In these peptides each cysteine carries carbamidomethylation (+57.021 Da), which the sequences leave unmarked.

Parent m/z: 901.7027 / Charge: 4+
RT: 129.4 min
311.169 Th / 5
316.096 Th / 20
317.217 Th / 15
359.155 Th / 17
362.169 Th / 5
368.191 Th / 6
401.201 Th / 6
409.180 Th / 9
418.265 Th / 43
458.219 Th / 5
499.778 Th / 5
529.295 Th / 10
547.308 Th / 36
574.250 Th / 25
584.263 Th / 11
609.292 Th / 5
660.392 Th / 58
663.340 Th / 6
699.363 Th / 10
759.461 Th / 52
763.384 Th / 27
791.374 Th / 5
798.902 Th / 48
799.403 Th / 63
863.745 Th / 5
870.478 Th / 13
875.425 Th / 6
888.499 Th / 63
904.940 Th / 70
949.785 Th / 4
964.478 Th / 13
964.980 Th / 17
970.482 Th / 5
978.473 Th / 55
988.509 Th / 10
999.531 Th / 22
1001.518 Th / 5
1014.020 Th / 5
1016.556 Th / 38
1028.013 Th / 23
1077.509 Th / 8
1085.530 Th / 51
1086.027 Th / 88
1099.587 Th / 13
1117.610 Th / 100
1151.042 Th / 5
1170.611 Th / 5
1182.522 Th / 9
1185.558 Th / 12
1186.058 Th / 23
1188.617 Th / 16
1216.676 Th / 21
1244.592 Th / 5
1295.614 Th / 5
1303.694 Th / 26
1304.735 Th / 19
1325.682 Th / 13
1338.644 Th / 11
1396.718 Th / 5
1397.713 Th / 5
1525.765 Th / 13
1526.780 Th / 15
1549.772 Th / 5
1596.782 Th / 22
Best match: GPVNTDKYLSIHAEAPDFVDMSVTQEVLETGIK, 0.99
PTMs: none
Molecular formula: C159H251N39O54S
Calculated mass: 3602.7814 Da
Mass error: +0.1 ppm
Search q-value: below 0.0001
Neutral mass: 3602.782 Da
Interpreted peaks:
317.217 y(3)
418.265 y(4)
547.308 y(5)
660.392 y(6)
759.461 y(7)
888.499 y(8)
1016.556 y(9)
1117.610 y(10)
1216.676 y(11)
1303.694 y(12)
1549.772 y(14)
368.191 b(4)
584.263 b(6)
875.425 b(8)
988.509 b(9)
1188.617 b(11)
1325.682 b(12)
663.340 b(12)^2+
1396.718 b(13)
1525.765 b(14)
763.384 b(14)^2+
1596.782 b(15)
798.902 b(15)^2+
904.940 b(17)^2+
978.473 b(18)^2+
1028.013 b(19)^2+
1085.530 b(20)^2+
1151.042 b(21)^2+
529.295 y(5)-18
870.478 y(8)-18
999.531 y(9)-17
499.778 y(9)-18^2+
1099.587 y(10)-18
970.482 b(9)-18
1170.611 b(11)-18
1185.558 b(22)-18^2+
1186.058 b(22)-17^2+
311.169 int. PVN
359.155 int. TQE
362.169 int. DFV
401.201 int. LETG
409.180 int. HAEA
574.250 int. PDFVD
799.403 b(15)^2+ isotope
1086.027 b(20)^2+ isotope
1397.713 b(13) isotope
1526.780 b(14) isotope

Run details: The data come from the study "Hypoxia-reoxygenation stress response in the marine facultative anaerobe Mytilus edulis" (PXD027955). The material is from Mytilus edulis. The protease here was trypsin. Acquired on Q Exactive.